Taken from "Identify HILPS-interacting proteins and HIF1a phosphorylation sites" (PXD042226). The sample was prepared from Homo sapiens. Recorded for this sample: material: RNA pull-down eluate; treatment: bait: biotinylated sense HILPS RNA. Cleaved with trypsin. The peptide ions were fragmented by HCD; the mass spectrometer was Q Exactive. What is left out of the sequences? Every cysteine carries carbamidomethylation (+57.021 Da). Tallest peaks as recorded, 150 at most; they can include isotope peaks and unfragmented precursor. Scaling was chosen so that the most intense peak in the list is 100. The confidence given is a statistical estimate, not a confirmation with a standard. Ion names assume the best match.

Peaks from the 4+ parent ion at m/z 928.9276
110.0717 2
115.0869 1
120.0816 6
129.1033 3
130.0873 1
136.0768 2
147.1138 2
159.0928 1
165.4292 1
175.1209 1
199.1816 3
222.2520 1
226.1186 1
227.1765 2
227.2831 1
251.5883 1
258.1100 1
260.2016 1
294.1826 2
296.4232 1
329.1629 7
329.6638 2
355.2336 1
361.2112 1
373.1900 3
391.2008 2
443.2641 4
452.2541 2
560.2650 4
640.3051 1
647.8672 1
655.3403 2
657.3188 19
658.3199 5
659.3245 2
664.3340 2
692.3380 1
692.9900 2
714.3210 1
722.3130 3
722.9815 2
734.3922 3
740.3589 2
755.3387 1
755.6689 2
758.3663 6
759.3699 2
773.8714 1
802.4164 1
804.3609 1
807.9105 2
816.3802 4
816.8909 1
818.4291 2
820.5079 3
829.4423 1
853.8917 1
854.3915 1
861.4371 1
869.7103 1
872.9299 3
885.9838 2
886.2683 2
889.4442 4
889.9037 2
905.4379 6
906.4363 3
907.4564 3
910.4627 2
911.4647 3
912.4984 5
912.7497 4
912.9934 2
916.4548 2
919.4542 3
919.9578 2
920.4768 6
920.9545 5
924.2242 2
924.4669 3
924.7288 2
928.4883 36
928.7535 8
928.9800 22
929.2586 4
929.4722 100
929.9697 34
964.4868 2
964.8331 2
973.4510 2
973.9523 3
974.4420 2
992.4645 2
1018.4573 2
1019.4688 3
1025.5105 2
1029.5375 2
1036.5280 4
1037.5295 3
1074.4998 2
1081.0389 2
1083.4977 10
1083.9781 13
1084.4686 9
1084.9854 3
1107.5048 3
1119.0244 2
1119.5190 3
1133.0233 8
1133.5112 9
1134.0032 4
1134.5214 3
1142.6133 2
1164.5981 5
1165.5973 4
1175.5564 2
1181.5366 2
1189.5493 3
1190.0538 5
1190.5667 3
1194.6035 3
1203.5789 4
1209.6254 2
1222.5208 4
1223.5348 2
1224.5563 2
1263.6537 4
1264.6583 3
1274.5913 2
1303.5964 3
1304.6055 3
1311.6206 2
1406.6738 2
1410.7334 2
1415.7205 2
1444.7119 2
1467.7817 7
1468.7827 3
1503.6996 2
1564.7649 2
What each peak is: 175.1209: y1, 560.2650: y4, 657.3188: y5, 329.1629: y5^2, 758.3663: y6, 905.4379: y7, 992.4645: y8, 1107.5048: y9, 1222.5208: y10, 1018.4573: b9, 804.3609: b14^2, 853.8917: b15^2, 1083.4977: b20^2, 1133.0233: b21^2, 1189.5493: b22^2, 1303.5964: b24^2, 1019.4688: b28^3, 740.3589: y6-H2O, 974.4420: y8-H2O, 916.4548: y16-NH3^2, 973.4510: b18-H2O^2, 110.0717: imm(H), 120.0816: imm(F), 136.0768: imm(Y), 329.6638: y5^2+i, 658.3199: y5+i, 659.3245: y5+2i, 759.3699: y6+i, 854.3915: b15^2+i, 906.4363: y7+i, 973.9523: b18-H2O^2+i, 1190.0538: b22^2+i, 1223.5348: y10+i
Proposed peptide: MSFSSNLNHYGMTHVASVSDVLLDN(+0.98)SFTPPCQR
Posterior probability: 0.90
Lower-ranked matches: nothing close
PTMs: deamidation on N25 | Calculated mass: 3711.6756 Da | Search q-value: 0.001 | From protein: Acetyl-CoA carboxylase 1 (ACACA, Q13085) | Residues: 1200-1232 | Measured neutral mass: 3711.681 Da | Residues whose order the peaks leave open: M1-H9, Y10-H14, A16-D20, P30-Q32